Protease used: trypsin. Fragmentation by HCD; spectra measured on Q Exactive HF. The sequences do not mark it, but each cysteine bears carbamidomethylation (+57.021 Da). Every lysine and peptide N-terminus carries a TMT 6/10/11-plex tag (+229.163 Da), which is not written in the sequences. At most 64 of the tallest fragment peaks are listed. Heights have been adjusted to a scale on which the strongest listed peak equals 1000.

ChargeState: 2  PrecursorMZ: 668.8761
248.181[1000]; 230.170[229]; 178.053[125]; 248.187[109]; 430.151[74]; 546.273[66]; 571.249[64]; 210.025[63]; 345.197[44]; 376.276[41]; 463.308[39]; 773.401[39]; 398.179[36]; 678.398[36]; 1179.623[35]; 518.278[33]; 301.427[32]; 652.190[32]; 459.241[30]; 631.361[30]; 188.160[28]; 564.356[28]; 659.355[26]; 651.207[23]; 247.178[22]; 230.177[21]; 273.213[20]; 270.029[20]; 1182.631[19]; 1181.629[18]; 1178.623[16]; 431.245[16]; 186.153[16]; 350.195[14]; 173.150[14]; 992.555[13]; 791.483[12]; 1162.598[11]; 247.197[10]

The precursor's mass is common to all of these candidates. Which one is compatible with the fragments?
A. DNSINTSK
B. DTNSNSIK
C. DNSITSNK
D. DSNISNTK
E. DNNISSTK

The answer is A, DNSINTSK. For the b and y ions, the match counts are 11 for A, 3 for B, 8 for C, 7 for D and 6 for E.

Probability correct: 0.99
Fragment ions: 376.276 (y1); 463.308 (y2); 564.356 (y3); 678.398 (y4); 791.483 (y5); 992.555 (y7); 345.197 (b1); 459.241 (b2); 546.273 (b3); 659.355 (b4); 773.401 (b5); 431.245 (a2); 518.278 (a3); 631.361 (a4); 230.170 (tag ion)